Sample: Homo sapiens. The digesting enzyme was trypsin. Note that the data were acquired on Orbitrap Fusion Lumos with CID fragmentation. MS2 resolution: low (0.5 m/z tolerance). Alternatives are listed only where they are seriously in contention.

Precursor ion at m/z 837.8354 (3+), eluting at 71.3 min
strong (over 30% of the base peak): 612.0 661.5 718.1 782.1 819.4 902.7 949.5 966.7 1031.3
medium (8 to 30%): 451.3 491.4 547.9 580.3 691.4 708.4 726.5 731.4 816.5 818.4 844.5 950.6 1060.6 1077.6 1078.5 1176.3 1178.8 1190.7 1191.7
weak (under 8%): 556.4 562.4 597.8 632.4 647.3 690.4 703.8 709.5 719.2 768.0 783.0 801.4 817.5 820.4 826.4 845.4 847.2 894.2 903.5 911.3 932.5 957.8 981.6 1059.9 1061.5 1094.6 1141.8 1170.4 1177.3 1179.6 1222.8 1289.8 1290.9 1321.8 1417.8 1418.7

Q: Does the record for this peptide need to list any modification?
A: Yes. The peptide carries the following: a TMTpro tag on the N-terminus and a TMTpro tag on K16.

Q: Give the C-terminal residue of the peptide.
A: Lysine [K].

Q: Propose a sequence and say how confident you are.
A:
* [TMTpro]-AQQVLHLQVLQLQQEK[TMTpro] | almost certain

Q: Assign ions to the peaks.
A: {"451.3": "y_1", "491.4": "b_6^2", "547.9": "b_7^2", "562.4": "y_2-18", "580.3": "y_2", "612.0": "b_8^2", "632.4": "b_3", "661.5": "b_9^2", "690.4": "y_3-18", "691.4": "y_3-17", "708.4": "y_3", "718.1": "b_10^2", "731.4": "b_4", "782.1": "b_11^2", "816.5": "a_5", "818.4": "y_4-18", "844.5": "b_5", "845.4": "b_5+i", "902.7": "b_13^2", "932.5": "y_5-17", "949.5": "y_5", "950.6": "y_5+i", "966.7": "b_14^2", "981.6": "b_6", "1031.3": "b_15^2", "1060.6": "y_6-17", "1061.5": "y_6-17+i", "1077.6": "y_6", "1078.5": "y_6+i", "1094.6": "b_7", "1190.7": "y_7", "1191.7": "y_7+i", "1222.8": "b_8", "1289.8": "y_8", "1290.9": "y_8+i", "1321.8": "b_9", "1417.8": "y_9", "1418.7": "y_9+i"}

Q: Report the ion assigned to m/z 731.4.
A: It is b_4 at m/z 731.4: the first 4 residues (AQQV), charge 1+.